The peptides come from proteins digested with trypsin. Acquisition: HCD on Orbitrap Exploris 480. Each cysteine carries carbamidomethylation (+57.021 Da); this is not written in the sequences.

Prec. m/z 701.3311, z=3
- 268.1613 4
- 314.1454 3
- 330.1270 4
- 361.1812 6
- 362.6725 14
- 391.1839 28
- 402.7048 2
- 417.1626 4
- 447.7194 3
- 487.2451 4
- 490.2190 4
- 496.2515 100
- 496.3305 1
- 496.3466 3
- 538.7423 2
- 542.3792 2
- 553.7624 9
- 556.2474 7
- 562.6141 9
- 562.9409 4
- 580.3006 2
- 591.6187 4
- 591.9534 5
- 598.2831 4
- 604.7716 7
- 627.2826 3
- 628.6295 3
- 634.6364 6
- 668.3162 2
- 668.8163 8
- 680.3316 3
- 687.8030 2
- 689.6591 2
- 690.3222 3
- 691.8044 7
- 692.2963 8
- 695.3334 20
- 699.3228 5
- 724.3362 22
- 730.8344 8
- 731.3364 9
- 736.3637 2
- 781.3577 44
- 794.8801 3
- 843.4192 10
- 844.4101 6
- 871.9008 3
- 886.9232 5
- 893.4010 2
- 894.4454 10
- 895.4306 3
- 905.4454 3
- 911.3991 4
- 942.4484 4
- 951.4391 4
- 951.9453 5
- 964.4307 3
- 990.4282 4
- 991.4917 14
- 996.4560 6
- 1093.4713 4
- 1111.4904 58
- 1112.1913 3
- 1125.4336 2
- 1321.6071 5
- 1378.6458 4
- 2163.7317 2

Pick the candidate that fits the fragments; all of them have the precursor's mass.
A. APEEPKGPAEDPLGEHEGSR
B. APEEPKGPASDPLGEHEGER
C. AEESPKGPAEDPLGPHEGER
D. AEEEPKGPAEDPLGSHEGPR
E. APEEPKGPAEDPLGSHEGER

Pick C, AEESPKGPAEDPLGPHEGER. b and y ions matched to peaks: 1 for A, 5 for B, 28 for C, 4 for D and 5 for E.

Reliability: 0.99
Fragment matches: y5++ 314.1454, b3 330.1270, y3 361.1812, y6++ 362.6725, y7++ 391.1839, b4 417.1626, y8++ 447.7194, y9-H2O++ 487.2451, y4 490.2190, y9++ 496.2515, y10++ 553.7624, b11++ 556.2474, y17+++ 591.6187, y17+++ iso1 591.9534, b12++ 604.7716, y5 627.2826, y18+++ 634.6364, precursor-H2O+++ 695.3334, b7 699.3228, y6 724.3362, y14++ 730.8344, y14++ iso1 731.3364, y7 781.3577, y15++ 794.8801, y16++ 843.4192, y17++ 886.9232, y8 894.4454, y18-H2O++ 942.4484, y18++ 951.4391, y18++ iso1 951.9453, b19++ 964.4307, y9 991.4917, b10 996.4560, b11-H2O 1093.4713, b11 1111.4904, b13 1321.6071, b14 1378.6458